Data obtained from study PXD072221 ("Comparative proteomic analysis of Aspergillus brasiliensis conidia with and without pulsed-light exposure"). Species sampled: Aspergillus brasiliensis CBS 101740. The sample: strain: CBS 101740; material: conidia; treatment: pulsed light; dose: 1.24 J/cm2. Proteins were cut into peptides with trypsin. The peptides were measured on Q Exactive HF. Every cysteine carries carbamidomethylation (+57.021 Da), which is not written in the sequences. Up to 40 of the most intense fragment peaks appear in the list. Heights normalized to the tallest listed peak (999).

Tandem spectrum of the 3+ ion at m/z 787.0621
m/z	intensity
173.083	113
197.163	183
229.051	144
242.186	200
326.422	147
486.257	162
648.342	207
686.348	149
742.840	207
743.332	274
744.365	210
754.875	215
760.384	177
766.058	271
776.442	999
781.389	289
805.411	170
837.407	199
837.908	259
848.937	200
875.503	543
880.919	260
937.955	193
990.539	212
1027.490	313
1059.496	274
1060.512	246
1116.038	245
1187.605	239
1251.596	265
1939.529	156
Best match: KLEDLSPSTHNM(ox)DVPNVYRK (fairly confident)
Molecular formula: C101H163N29O34S; Error: +0.3 ppm; Backbone bonds with an ion: 9 of 19; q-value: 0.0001; Protein match: Eukaryotic translation initiation factor 5A (ASPBRDRAFT_40413, A0A1L9UUD4); Observed mass: 2358.164 Da; Order taken from the database: E3-D4, P7-H10, N11-M12, P15-K20
Assigned peaks: 776.442 is y6 | 875.503 is y7 | 781.389 is p-NH3³⁺ | 1059.496 is y18²⁺ | 1251.596 is y10 | 880.919 is y15²⁺ | 837.908 is y14²⁺+i | 1116.038 is y19²⁺ | 990.539 is y8 | 744.365 is y19³⁺ | 742.840 is b13²⁺ | 242.186 is b2 | 837.407 is y14²⁺ | 805.411 is y14-CH4SO²⁺ | 486.257 is b4